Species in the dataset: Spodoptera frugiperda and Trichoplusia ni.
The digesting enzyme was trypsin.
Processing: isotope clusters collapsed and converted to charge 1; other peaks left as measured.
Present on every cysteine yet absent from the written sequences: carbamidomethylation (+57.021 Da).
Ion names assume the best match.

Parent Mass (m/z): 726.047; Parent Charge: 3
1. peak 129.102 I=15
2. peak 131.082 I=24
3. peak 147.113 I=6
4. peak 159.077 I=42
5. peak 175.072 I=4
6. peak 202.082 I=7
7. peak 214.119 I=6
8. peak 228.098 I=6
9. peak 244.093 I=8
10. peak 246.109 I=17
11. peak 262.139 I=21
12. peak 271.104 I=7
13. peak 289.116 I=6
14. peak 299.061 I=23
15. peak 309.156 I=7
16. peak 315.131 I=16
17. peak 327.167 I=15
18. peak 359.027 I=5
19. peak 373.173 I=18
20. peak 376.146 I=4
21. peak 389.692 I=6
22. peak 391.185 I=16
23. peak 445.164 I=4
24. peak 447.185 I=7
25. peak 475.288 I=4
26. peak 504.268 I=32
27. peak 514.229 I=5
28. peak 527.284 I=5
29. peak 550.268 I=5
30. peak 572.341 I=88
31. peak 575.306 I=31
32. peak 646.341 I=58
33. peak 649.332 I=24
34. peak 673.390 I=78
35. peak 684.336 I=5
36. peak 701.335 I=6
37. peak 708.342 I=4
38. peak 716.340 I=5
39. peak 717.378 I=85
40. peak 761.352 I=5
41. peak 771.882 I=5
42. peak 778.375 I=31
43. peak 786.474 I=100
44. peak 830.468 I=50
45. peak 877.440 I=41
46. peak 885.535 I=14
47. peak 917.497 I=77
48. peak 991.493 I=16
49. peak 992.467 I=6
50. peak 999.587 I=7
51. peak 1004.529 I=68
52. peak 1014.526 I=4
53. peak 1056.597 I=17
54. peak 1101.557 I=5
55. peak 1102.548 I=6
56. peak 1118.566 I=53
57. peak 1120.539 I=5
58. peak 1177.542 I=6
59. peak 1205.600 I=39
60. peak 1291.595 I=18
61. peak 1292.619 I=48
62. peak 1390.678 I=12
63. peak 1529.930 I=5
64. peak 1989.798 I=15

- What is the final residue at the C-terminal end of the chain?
  Lysine, written K.

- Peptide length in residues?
  Its length is 20 residues.

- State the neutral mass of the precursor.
  Subtract 1.00728 from the m/z and multiply the result by 3: 2175.119 Da.

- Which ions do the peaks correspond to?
  147.113 y1 +K
475.288 y4 +TQV
572.341 y5 +P
673.390 y6 +T
786.474 y7 +L
885.535 y8 +V
999.587 y9 +N
1056.597 y10 +G
550.268 b5
649.332 b6 +V
778.375 b7 +E
389.692 b7++
877.440 b8 +V
991.493 b9 +N
1120.539 b10 +E
1177.542 b11 +G
1291.595 b12 +N
1390.678 b13 +V
129.102 y1-H2O
761.352 b7-NH3
309.156 internal PTQ-H2O
327.167 internal PTQ
373.173 internal SGVE

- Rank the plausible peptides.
  KYNSGVEVNEGNVLTPTQVK
How sure: 99%

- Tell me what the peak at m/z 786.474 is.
  The identity of the m/z 786.474 peak is y7: the last 7 residues (LTPTQVK), charge 1+.

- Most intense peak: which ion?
  m/z: 786.474 | Ion: y7 | Description: the last 7 residues (LTPTQVK), charge 1+

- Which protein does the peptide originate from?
  Protein D2-like isoform X1 (LOC113503210, A0A7E5WJL8, Trichoplusia ni), residues 59 to 78.

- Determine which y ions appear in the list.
  y1, y4, y5, y6, y7, y8, y9 and y10.